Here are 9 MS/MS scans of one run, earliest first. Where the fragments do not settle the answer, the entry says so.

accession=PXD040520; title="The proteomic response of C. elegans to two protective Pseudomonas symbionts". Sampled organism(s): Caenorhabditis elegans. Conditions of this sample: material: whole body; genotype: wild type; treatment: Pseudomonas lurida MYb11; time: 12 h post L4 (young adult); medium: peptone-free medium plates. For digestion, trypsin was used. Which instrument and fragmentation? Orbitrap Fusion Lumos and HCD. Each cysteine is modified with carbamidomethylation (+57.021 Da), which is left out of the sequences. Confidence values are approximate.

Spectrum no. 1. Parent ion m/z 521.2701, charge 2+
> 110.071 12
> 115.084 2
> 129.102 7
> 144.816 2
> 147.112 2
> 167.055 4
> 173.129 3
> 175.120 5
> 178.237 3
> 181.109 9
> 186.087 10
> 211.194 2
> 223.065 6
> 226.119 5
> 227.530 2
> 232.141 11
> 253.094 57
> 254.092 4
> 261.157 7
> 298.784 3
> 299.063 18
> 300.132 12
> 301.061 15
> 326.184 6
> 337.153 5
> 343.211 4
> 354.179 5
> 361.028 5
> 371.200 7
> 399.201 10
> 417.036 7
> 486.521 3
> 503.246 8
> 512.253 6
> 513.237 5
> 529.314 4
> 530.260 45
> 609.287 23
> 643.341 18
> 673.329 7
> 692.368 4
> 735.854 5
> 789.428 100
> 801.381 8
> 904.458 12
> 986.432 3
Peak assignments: 147.11 (y1 +K); 261.16 (y2 +N); 530.26 (y5 +PGD); 643.34 (y6 +I); 186.09 (b2 +AN); 300.13 (b3 +N); 399.20 (b4 +V); 129.10 (y1-H2O); 512.25 (y5-H2O); 513.24 (y5-NH3)
Suggested sequence: ANNVIPGDNK 0.99
Bonds covered: 6 of 9

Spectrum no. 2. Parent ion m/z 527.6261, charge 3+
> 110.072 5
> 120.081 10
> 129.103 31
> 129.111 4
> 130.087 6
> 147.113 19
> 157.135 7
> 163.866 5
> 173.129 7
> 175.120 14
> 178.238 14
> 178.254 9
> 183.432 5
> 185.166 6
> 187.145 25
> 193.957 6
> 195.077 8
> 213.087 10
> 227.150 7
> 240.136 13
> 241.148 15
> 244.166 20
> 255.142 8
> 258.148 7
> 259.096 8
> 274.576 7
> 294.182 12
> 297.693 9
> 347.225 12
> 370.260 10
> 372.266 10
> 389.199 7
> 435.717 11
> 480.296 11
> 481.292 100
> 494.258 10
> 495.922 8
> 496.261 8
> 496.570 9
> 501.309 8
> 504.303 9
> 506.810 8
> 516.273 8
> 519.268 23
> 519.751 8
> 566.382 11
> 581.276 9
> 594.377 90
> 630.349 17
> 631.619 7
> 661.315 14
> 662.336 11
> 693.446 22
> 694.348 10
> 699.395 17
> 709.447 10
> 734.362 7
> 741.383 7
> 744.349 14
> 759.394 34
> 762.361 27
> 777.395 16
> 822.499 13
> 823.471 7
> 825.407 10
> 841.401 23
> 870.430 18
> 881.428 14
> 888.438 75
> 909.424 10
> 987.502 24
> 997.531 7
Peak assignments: 147.11 (y1 +K); 244.17 (y2 +P); 372.27 (y3 +K); 501.31 (y4 +E); 630.35 (y5 +E); 759.39 (y6 +E); 888.44 (y7 +E); 987.50 (y8 +V); 494.26 (y8^2+); 481.29 (b4); 241.15 (b4^2+); 594.38 (b5 +L); 297.69 (b5^2+); 693.45 (b6 +V); 347.23 (b6^2+); 822.50 (b7 +E); 129.10 (y1-H2O); 130.09 (y1-NH3); 741.38 (y6-H2O); 870.43 (y7-H2O); 435.72 (y7-H2O^2+); 120.08 (b2-NH3^2+); 129.11 (a1); 566.38 (a5); 240.14 (int EK-H2O); 258.15 (int EK); 259.10 (int EE)
Suggested sequence: RVPQLVEEEEKPK 0.99
Bonds covered: 9 of 12

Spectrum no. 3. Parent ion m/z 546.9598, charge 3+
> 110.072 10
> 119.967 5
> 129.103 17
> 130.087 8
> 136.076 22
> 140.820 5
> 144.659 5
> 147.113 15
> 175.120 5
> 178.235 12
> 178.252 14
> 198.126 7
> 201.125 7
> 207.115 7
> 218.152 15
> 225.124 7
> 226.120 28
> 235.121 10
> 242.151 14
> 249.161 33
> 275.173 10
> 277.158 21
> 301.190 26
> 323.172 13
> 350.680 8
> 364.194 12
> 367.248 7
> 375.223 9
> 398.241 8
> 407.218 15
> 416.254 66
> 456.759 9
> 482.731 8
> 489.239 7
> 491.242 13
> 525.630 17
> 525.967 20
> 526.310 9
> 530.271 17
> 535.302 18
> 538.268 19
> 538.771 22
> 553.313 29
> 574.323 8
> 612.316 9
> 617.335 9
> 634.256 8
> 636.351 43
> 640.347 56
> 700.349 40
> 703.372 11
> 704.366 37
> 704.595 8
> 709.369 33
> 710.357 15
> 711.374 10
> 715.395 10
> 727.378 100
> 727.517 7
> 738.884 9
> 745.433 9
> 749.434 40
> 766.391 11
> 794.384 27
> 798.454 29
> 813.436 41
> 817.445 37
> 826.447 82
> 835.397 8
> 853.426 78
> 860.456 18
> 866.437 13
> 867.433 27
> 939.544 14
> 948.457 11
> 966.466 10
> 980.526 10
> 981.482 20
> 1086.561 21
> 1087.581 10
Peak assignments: 147.11 (y1 +K); 218.15 (y2 +A); 416.25 (y4 +PT); 553.31 (y5 +H); 277.16 (y5^2+); 700.35 (y6 +M[+15.9949]); 350.68 (y6^2+); 813.44 (y7 +I); 407.22 (y7^2+); 456.76 (y8^2+ +V); 367.25 (b3 +RPI); 640.35 (b6 +SAD); 727.38 (b7 +S); 364.19 (b7^2+); 826.45 (b8 +V); 939.54 (b9 +I); 1086.56 (b10 +M[+15.9949]); 612.32 (b11^2+ +H); 711.37 (b13^2+ +PT); 129.10 (y1-H2O); 130.09 (y1-NH3); 201.13 (y2-NH3); 301.19 (y3-H2O); 398.24 (y4-H2O); 535.30 (y5-H2O); 636.35 (y6-CH4SO); 749.43 (y7-CH4SO); 375.22 (y7-CH4SO^2+); 175.12 (b3-H2O^2+); 709.37 (b7-H2O); 710.36 (b7-NH3); 798.45 (a8); 525.63 (parent-CH4SO^3+); 235.12 (int HP); 110.07 (Imm-H); 525.97 (parent-CH4SO^3+ isotope)
Suggested sequence: RPISADSVIM[+15.9949]HPTAK 0.99
Bonds covered: 9 of 14

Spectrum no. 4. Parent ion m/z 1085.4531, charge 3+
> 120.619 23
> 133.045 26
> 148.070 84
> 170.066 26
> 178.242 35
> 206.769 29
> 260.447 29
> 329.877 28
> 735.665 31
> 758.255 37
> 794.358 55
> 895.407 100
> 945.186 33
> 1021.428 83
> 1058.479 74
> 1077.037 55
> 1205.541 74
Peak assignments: 794.36 (y7); 895.41 (y8 +T); 1058.48 (y9 +Y); 1205.54 (y10 +F)
Suggested sequence: KNQLCGLCGNNDDESTNEFYTSDNTETK 0.60

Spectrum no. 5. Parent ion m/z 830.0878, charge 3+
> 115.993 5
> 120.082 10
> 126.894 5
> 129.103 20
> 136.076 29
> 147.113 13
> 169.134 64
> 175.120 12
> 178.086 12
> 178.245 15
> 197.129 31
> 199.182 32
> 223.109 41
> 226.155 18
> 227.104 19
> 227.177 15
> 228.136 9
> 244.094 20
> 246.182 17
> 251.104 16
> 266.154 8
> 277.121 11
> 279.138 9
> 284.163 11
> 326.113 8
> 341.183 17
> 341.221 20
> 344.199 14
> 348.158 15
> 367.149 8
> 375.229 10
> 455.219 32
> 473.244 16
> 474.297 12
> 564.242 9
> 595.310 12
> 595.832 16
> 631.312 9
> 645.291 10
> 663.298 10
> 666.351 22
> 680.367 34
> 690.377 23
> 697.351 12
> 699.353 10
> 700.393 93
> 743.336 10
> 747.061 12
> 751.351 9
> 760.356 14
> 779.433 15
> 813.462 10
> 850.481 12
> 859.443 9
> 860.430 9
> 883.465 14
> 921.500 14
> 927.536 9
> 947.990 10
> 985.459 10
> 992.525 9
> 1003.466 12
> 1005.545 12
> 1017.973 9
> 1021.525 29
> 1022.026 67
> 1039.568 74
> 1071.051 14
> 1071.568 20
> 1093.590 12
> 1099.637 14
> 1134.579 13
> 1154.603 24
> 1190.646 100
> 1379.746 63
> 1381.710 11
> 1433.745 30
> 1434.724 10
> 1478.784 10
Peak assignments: 147.11 (y1 +K); 246.18 (y2 +V); 375.23 (y3 +E); 474.30 (y4 +V); 700.39 (y6 +PE); 813.46 (y7 +I); 1039.57 (y9 +PE); 1154.60 (y10 +D); 1379.75 (y12 +PK); 690.38 (y12^2+); 883.47 (y16^2+); 947.99 (y17^2+ +E); 1021.53 (y18^2+ +F); 1071.05 (y19^2+ +V); 251.10 (b2 +YS); 348.16 (b3 +P); 129.10 (y1-H2O); 223.11 (a2); 284.16 (int SPV); 341.18 (int PKD); 344.20 (int PVF); 455.22 (int DPEI); 473.24 (int PVFE); 631.31 (int PVFEAS); 680.37 (int PKDPEI); 120.08 (Imm-F); 136.08 (Imm-Y); 1022.03 (y18^2+ isotope)
Suggested sequence: YSPVFEASEVPKDPEIPEVEVK 0.99
Bonds covered: 14 of 21

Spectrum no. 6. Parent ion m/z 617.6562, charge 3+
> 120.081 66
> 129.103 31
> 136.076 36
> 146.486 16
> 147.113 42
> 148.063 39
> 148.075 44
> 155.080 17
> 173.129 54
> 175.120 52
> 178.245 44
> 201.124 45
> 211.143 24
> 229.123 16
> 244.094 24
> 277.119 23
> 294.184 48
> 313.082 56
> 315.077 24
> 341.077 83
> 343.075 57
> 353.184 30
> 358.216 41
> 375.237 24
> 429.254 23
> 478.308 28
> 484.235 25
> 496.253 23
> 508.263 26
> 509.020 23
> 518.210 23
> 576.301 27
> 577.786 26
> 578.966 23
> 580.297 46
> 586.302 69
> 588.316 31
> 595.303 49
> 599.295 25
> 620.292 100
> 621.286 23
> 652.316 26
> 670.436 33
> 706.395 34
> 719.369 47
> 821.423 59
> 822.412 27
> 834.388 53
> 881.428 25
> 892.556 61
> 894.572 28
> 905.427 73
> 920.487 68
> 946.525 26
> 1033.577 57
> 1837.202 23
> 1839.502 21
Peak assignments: 147.11 (y1 +K); 620.29 (y5); 719.37 (y6 +V); 834.39 (y7 +D); 905.43 (y8 +A); 670.44 (b6); 129.10 (y1-H2O); 358.22 (int PLF); 429.25 (int PLFA); 120.08 (Imm-F)
Suggested sequence: KLPLFAFEADVTDQEK 0.90
Bonds covered: 6 of 15

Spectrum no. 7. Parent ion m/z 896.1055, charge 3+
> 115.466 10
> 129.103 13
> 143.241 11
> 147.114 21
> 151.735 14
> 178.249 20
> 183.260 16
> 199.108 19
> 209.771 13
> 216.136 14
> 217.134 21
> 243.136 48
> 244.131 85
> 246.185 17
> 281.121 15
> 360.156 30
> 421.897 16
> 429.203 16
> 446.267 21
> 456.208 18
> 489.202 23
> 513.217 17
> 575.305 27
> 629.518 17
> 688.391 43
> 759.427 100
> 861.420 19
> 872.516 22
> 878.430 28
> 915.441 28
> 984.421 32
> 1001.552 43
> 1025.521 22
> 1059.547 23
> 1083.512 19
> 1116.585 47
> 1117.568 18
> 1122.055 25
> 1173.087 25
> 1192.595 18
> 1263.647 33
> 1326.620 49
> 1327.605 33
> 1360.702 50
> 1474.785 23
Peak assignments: 147.11 (y1 +K); 246.19 (y2 +V); 446.27 (y4 +EA); 575.31 (y5 +E); 688.39 (y6 +L); 759.43 (y7 +A); 872.52 (y8 +I); 1001.55 (y9 +E); 1116.59 (y10 +D); 1263.65 (y11 +F); 1360.70 (y12 +P); 915.44 (y16^2+); 1122.06 (y20^2+); 244.13 (b3 +SGV); 1326.62 (b13); 129.10 (y1-H2O); 216.14 (a3); 243.14 (int EI); 360.16 (int PFD); 429.20 (int DEIA); 489.20 (int PFDE)
Suggested sequence: SGVVTEGVQHSMNPFDEIALEEAVK 0.99
Bonds covered: 14 of 24

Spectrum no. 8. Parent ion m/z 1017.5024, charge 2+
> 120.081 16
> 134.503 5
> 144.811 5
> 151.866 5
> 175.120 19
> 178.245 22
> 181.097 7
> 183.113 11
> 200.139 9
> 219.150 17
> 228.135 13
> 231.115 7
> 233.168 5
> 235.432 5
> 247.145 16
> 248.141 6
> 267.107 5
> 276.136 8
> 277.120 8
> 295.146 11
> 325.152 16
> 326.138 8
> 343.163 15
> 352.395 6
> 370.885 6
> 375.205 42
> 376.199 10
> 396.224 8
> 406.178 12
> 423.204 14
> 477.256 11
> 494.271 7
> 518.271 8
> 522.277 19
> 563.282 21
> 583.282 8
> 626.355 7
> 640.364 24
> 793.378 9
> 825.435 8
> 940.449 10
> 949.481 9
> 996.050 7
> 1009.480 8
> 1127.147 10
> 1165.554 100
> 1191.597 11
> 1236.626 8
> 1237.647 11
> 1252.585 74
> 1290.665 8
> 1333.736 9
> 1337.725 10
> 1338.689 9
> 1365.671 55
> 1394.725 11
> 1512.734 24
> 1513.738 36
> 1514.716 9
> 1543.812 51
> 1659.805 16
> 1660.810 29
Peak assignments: 175.12 (y1 +R); 563.28 (y5); 793.38 (y7 +TE); 940.45 (y8 +F); 1165.55 (y10 +PQ); 583.28 (y10^2+); 1252.59 (y11 +S); 1365.67 (y12 +L); 1512.73 (y13 +F); 1659.81 (y14 +F); 247.15 (b2 +FV); 375.21 (b3 +Q); 522.28 (b4 +F); 949.48 (b8-NH3); 219.15 (a2); 200.14 (int VQ-CO); 228.14 (int VQ); 248.14 (int QF-CO); 276.14 (int QF); 295.15 (int FF); 423.20 (int QFF); 120.08 (Imm-F); 1513.74 (y13 isotope); 1660.81 (y14 isotope)
Suggested sequence: FVQFFLSPQFTESATER 0.99
Bonds covered: 10 of 16

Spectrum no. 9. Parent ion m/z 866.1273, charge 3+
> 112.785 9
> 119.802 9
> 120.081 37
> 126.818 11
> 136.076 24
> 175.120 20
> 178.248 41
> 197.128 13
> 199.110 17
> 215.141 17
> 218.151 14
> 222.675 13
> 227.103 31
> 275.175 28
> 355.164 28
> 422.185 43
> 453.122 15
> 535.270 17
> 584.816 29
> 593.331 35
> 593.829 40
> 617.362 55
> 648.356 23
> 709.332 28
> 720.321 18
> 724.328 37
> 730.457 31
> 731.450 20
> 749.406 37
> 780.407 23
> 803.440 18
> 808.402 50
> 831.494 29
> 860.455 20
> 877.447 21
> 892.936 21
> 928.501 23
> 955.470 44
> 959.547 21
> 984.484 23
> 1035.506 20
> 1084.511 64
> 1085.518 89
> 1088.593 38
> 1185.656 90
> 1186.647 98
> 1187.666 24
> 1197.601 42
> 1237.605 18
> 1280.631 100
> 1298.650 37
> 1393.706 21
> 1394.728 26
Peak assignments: 218.15 (y2 +AK); 275.18 (y3 +G); 617.36 (y7); 730.46 (y8 +L); 831.49 (y9 +T); 959.55 (y10 +Q); 1088.59 (y11 +E); 1185.66 (y12 +P); 593.33 (y12^2+); 709.33 (b6); 355.16 (b6^2+); 808.40 (b7 +V); 955.47 (b8 +F); 1084.51 (b9 +E); 1197.60 (b10 +L); 1298.65 (b11 +T); 584.82 (y12-NH3^2+); 1280.63 (b11-H2O); 1393.71 (b12-H2O); 780.41 (a7); 860.46 (parent-NH3^3+); 197.13 (int LT-H2O); 199.11 (int PE-CO); 215.14 (int LT); 227.10 (int PE); 120.08 (Imm-F); 136.08 (Imm-Y); 593.83 (y12^2+ isotope)
Suggested sequence: [-17.0265]-QPYLSHVFELTLPEQTLGATIGAK 0.99
Bonds covered: 14 of 23